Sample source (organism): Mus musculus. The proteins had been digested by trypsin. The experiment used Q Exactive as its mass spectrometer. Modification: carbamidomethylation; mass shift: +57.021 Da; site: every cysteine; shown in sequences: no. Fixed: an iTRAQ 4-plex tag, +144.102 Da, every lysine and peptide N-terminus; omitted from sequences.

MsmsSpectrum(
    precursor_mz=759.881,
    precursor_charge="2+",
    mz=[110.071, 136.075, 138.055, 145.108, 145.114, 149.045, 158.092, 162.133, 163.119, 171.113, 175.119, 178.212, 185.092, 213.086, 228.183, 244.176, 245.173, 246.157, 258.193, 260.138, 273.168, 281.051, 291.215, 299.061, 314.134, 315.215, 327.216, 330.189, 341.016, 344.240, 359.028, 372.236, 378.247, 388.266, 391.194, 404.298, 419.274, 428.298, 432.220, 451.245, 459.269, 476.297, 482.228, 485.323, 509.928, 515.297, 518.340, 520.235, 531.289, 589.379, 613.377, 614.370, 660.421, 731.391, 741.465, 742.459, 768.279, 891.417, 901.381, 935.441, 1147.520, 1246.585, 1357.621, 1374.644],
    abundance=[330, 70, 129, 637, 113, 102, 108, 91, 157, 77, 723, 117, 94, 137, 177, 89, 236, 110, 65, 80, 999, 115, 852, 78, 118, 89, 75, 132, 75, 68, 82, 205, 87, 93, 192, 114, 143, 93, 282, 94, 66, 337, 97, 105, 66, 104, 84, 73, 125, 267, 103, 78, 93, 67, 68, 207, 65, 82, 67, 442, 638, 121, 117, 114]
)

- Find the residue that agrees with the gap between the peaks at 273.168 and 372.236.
  Gap 99.068: valine (V), residue mass 99.068.

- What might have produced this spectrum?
  QVPDTSVQETDR [near certain]

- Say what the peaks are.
  175.119: y1 | 391.194: y3 | 520.235: y4 | 935.441: y8 | 1147.520: y10 | 1246.585: y11 | 273.168: b1 | 372.236: b2 | 158.092: y1-NH3 | 245.173: a1 | 344.240: a2 | 314.134: int. PDT | 145.108: tag ion

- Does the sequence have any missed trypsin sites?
  No missed cleavages.

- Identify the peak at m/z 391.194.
  The ion at m/z 391.194 is y3, corresponding to the last 3 residues (TDR), charge 1+.

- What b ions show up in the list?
  b1 and b2.

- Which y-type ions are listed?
  y1, y3, y4, y8, y10 and y11.